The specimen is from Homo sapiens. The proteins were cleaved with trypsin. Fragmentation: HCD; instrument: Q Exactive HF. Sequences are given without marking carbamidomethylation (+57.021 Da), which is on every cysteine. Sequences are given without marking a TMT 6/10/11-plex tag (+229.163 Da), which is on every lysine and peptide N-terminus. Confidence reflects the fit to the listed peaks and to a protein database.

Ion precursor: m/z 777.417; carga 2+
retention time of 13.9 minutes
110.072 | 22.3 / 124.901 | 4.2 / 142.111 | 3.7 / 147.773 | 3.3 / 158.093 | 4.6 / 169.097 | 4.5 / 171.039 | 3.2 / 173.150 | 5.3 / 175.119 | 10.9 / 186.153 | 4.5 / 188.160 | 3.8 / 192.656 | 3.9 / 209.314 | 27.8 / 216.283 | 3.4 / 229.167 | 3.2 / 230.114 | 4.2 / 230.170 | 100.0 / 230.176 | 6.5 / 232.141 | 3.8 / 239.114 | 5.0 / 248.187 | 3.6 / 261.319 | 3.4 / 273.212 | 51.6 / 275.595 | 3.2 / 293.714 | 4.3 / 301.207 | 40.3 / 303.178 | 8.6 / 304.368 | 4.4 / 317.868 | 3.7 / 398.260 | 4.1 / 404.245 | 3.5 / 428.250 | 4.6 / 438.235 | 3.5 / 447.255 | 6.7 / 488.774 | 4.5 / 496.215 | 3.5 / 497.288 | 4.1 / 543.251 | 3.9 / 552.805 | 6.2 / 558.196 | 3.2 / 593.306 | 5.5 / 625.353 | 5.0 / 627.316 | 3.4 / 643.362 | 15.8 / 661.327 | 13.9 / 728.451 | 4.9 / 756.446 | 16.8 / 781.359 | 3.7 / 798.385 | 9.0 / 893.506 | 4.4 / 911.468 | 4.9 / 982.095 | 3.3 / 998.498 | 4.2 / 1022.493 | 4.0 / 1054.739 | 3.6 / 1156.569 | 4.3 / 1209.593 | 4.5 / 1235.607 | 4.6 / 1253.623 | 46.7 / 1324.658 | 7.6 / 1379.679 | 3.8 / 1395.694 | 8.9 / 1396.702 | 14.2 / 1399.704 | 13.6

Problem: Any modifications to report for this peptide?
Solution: None.

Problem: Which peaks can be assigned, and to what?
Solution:
175.119,y1
232.141,y2
303.178,y3
661.327,y6
798.385,y7
911.468,y8
998.498,y9
1156.569,y11
1253.623,y12
627.316,y12²⁺
301.207,b1
398.260,b2
643.362,b5
756.446,b6
893.506,b7
447.255,b7²⁺
158.093,y1-NH3
543.251,y5-NH3
781.359,y7-NH3
1235.607,y12-H2O
625.353,b5-H2O
488.774,b8-H2O²⁺
552.805,b9-H2O²⁺
273.212,a1
728.451,a6
169.097,internal-PA
230.114,internal-TQ
239.114,internal-HT
496.215,internal-HTQE
593.306,internal-PASSLH
110.072,immonium H
230.170,cleaved tag

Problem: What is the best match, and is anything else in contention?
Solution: APASSLHTQEAGR
Estimated probability: 99%
Other contenders: -

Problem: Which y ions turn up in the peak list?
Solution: y1, y2, y3, y6, y7, y8, y9, y11 and y12.

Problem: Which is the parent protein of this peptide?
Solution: Supervillin (SVIL, O95425), residues 1155 to 1167.

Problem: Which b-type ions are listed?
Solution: b1, b2, b5, b6 and b7.